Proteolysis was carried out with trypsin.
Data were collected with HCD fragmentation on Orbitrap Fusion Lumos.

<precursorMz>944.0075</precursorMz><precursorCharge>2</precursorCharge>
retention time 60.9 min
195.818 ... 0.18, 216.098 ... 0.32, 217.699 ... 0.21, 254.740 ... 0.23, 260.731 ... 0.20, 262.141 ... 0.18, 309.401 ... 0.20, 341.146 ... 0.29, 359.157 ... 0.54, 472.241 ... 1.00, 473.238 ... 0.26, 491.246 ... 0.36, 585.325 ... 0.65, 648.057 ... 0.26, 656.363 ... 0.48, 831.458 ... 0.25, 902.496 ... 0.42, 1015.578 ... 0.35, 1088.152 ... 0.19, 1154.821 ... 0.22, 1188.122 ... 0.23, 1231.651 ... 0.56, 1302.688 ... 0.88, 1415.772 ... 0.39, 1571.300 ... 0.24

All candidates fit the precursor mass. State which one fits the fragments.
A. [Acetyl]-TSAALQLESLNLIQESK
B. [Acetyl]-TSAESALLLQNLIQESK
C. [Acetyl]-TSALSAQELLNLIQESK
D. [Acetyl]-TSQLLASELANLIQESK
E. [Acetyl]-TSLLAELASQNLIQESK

[Acetyl]-TSQLLASELANLIQESK, labeled D.

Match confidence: 99%
Peaks accounted for: 491.246: y4; 831.458: y7; 902.496: y8; 1015.578: y9; 1231.651: y11; 1302.688: y12; 1415.772: y13; 359.157: b3; 472.241: b4; 585.325: b5; 656.363: b6; 473.238: y4-H2O; 341.146: b3-H2O; 216.098: internal SQ